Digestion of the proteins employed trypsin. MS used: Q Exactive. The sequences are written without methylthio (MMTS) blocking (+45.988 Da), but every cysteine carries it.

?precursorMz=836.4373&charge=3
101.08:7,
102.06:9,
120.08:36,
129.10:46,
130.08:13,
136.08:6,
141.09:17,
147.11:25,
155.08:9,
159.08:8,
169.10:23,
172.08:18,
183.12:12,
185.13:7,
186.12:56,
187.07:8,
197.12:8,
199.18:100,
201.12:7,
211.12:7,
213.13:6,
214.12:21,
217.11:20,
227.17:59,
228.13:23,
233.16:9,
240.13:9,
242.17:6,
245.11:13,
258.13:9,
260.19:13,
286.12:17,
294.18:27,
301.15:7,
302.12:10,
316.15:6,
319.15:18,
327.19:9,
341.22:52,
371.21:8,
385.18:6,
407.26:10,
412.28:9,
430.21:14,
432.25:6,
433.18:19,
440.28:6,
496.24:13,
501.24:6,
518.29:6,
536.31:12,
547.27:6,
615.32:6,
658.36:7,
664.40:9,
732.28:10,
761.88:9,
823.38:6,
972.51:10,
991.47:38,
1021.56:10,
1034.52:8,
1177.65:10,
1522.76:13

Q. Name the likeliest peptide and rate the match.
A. LLNVNGNFISEEGVDELKEIFK
ID confidence: 99%
Competing matches: -

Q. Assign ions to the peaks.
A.
102.06,immonium E
120.08,immonium F
129.10,y_1-H2O+
147.11,y_1+
199.18,a_2+
227.17,b_2+
286.12,internal-NGN
294.18,y_2+
341.22,b_3+
407.26,y_3+
433.18,internal-NGNF
518.29,y_4-H2O+
536.31,y_4+
664.40,y_5+
761.88,y_13++
1021.56,y_8+
1034.52,y_18++
1177.65,y_10+
1522.76,y_13+

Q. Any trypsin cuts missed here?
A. The chain stayed uncut after K18, which makes 1.

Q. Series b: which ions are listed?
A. b2 and b3.